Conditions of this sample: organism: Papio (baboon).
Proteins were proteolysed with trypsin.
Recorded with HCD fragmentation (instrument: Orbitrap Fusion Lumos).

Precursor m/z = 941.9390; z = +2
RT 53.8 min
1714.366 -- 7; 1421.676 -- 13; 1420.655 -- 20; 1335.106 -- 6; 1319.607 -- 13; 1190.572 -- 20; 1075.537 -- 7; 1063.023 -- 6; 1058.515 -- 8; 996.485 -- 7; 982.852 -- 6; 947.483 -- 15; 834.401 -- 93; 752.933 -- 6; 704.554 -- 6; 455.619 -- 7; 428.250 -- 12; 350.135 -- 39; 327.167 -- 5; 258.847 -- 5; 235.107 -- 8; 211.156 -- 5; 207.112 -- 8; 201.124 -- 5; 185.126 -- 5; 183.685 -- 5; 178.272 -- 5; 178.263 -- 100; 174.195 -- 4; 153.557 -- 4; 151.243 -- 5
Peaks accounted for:
internal SL: 201.124
a2: 207.112
b2: 235.107
b3: 350.135
y7: 834.401
y8: 947.483
y9-NH3: 1058.515
y9: 1075.537
y10: 1190.572
y11: 1319.607
y12: 1420.655
Rank 1: YADLTEDQLPSC[Carbamidomethyl]E[Methyl]SLK
Reliability: 80%